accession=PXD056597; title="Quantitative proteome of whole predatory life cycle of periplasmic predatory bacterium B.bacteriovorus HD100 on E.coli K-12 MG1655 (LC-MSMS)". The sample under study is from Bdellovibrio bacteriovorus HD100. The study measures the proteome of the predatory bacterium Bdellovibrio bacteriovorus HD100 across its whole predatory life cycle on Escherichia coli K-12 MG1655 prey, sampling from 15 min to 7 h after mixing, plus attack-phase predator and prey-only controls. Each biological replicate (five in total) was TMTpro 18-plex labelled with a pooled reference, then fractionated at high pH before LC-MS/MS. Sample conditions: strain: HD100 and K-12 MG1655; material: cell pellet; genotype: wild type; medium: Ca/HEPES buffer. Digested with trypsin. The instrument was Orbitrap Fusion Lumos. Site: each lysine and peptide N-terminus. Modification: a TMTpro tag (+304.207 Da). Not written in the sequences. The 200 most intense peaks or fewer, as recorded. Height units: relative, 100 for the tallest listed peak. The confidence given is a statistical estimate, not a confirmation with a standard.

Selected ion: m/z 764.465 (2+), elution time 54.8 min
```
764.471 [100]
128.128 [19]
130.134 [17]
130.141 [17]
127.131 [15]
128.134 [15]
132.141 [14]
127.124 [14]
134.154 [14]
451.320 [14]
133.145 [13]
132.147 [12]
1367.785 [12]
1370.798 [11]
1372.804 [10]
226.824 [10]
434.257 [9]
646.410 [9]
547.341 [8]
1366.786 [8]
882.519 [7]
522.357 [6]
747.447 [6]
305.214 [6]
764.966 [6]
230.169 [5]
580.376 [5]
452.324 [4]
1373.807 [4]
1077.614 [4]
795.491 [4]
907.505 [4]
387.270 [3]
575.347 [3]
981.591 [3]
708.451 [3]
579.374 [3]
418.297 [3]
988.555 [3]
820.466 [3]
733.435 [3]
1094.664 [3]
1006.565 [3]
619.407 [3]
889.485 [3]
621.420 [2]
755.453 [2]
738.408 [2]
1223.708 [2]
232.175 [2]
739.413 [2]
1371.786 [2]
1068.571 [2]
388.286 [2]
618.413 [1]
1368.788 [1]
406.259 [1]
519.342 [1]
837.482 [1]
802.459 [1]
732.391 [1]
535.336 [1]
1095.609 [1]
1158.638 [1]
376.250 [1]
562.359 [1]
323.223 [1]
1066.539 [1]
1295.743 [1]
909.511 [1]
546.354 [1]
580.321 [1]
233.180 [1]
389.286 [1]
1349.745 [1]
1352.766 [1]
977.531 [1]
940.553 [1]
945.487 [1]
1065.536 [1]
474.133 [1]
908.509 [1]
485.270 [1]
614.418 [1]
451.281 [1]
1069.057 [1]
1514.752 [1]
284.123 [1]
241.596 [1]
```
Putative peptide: ELVSSSVAK - 0.99
Modified residues: only the fixed ones; Matched intensity: 52%; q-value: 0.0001; Protein: Cation:proton antiporter (Bd2084, Q6MLC8); Location: 570-578; Taxon: Bdellovibrio bacteriovorus; Stretches of unproven order: none
Peak labels:
tag reporter: 127.124
tag reporter: 127.131
tag reporter: 128.128
tag reporter: 128.134
tag reporter: 130.134
tag reporter: 130.141
tag reporter: 132.141
tag reporter: 132.147
tag reporter: 133.145
tag reporter: 134.154
intact tag: 305.214
a1: 406.259
b1: 434.257
y1: 451.320
y1 13C: 452.324
a2: 519.342
y2: 522.357
b2: 547.341
a3: 618.413
y3: 621.420
b3: 646.410
y4: 708.451
b4: 733.435
precursor-H2O^2: 755.453
y5: 795.491
b5-H2O: 802.459
b5: 820.466
y6: 882.519
b6-H2O: 889.485
b6: 907.505
b6 13C: 908.509
y7: 981.591
b7-H2O: 988.555
b7: 1006.565
b8: 1077.614
y8: 1094.664